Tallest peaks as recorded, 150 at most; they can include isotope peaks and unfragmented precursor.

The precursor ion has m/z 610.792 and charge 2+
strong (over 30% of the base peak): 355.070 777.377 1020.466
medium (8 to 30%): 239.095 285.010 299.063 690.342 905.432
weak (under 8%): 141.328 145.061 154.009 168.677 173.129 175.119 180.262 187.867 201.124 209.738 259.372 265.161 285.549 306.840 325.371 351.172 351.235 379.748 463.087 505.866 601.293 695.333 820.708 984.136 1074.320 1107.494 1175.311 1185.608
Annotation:
- y1 +R, 175.119
- y6, 690.342
- y7 +S, 777.377
- y9 +GA, 905.432
- y10 +D, 1020.466
- y11 +S, 1107.494
- b2 +LS, 201.124
- a2, 173.129
Top candidate: LSDGASSEEAVR
Chance of being right: 0.99
Competing matches: -
Mods: none | Elemental formula: C48H81N15O22 | Matched intensity: 39% | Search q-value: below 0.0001 | Measured neutral mass: 1219.569 Da | Order not shown by the fragments: G4-A5, S7-V11

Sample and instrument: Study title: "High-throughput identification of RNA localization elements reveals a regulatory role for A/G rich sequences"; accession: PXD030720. The sample originates from Mus musculus. Sample conditions: material: RNA pull-down eluate from differentiated neuronal cell lysate; extract: desthiobiotinylated RNA affinity purification. Enzyme: trypsin. Mass spectrometer used: Q Exactive HF. Fragments with a clear isotope pattern were recalculated as singly charged ions.